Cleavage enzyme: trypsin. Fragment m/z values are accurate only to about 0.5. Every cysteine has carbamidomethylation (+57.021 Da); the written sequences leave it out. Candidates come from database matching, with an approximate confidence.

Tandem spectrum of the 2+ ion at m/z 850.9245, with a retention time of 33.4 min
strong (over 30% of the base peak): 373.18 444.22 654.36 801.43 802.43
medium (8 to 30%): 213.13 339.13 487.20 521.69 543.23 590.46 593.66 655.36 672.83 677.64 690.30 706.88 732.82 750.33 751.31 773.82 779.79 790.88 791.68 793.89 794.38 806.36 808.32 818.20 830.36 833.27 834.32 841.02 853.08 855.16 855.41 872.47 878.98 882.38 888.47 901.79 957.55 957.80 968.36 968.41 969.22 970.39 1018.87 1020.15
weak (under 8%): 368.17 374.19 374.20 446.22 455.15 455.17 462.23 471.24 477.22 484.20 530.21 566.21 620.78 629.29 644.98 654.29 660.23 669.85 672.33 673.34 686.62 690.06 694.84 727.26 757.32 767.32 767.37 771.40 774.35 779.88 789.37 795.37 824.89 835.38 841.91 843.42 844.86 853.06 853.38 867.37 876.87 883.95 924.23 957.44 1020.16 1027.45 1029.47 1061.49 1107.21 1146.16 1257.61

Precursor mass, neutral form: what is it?
The neutral mass is 1699.834 Da, from (m/z − 1.00728) × 2.

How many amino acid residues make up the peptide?
Length: 14 residues.

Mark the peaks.
373.18 -> y3, 374.19 -> y3 iso1, 444.22 -> y4, 455.17 -> b4-NH3, 654.36 -> y6, 655.36 -> y6 iso1, 672.33 -> y11(2+), 801.43 -> y7, 855.41 -> y8-NH3, 872.47 -> y8, 882.38 -> b7-H2O, 1029.47 -> b8-H2O, 1257.61 -> b10

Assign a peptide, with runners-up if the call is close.
[+42.0106]-TDVNDK[+114.0429]AFPLAPEK
Assignment confidence: high, 99%

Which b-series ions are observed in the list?
b10.

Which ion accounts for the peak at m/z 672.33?
m/z 672.33 is due to y11(2+), that is, the last 11 residues (NDKAFPLAPEK), charge 2+.